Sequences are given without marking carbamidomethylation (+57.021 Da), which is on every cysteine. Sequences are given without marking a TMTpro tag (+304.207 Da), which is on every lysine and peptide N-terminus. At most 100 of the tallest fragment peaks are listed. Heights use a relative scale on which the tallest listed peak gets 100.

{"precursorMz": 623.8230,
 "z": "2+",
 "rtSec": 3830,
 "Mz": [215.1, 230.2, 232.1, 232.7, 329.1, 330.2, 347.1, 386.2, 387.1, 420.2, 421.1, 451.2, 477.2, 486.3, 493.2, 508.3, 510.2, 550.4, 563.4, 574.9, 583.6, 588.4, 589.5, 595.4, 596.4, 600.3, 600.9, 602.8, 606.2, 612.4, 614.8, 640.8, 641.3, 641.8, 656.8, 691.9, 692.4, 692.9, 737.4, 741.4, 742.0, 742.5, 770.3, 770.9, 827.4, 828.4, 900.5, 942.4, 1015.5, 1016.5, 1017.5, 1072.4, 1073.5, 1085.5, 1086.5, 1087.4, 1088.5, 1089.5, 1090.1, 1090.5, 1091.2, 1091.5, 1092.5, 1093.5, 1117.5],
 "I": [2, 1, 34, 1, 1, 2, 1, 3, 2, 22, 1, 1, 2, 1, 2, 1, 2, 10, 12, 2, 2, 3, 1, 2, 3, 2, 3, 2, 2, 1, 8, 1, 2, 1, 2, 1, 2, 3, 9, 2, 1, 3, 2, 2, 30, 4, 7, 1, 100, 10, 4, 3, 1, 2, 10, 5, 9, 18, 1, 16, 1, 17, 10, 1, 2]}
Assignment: DGFLYDGR (confidence 99%)
Chemical formula: C50[13C]7H84N12[15N]2O17 | Matched intensity: 57% | Cleavages seen: 6 of 7 | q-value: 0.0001 | Measured neutral mass: 1245.631 Da
Peak annotations: 232.1 = y2, 420.2 = b1, 421.1 = b1+i, 477.2 = b2, 596.4 = a3, 614.8 = prec-H2O^2, 737.4 = b4, 770.3 = y6, 827.4 = y7, 828.4 = y7+i, 900.5 = b5, 1015.5 = b6, 1016.5 = b6+i, 1072.4 = b7, 1073.5 = b7+i

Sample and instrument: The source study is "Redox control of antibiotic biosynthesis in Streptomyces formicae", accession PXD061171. The sample originates from Streptomyces formicae. Digestion of the proteins employed trypsin. MS instrument: Orbitrap Eclipse | fragmentation: CID. Fragment tolerance: 0.5 m/z.